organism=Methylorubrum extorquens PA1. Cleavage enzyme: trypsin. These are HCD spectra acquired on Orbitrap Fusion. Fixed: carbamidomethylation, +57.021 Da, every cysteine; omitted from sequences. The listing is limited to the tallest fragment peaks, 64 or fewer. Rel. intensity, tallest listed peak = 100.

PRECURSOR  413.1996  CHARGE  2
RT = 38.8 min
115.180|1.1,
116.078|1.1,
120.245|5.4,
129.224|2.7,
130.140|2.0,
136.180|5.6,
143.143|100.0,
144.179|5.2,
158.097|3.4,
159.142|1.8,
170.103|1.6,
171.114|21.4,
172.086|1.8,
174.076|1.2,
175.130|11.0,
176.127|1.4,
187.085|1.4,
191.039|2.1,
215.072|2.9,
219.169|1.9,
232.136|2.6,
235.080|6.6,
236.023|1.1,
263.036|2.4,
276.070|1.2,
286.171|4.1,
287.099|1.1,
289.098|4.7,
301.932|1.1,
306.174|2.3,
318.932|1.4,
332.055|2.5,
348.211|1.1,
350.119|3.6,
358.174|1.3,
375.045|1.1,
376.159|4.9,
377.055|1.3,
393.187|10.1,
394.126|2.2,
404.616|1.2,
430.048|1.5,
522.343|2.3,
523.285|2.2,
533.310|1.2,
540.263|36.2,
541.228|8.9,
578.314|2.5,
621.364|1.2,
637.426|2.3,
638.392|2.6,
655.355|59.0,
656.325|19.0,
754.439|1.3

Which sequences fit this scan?
1. AVDFSMR, probability 99%

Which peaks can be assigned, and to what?
540.263 -> y4+, 171.114 -> b2+, 393.187 -> y3+, 376.159 -> y3-NH3+, 158.097 -> y1-NH3+